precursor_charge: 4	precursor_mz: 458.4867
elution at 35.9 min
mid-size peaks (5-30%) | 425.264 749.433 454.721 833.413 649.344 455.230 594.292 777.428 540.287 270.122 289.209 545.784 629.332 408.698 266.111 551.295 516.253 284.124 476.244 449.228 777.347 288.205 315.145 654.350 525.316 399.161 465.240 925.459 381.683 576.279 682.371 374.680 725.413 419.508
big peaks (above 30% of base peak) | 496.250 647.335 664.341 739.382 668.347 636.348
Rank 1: [Glu->pyro-Glu]-ELDRPALEWAQDHLR (confidence 70%)
Matched peaks:
- y2, 288.205
- y3, 425.264
- y7-NH3^2, 454.721
- b4, 496.250
- y4, 540.287
- b5-NH3, 576.279
- a6, 636.348
- b6, 664.341
- y5, 668.347
- y6, 739.382
- a7, 749.433
- b7, 777.428
- y7, 925.459

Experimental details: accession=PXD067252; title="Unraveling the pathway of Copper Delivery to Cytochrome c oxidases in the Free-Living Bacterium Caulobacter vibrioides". Sample from Caulobacter vibrioides NA1000. Conditions of this sample: strain: NA1000; material: whole cells. Proteins were subjected to digestion with trypsin. Run on timsTOF Pro.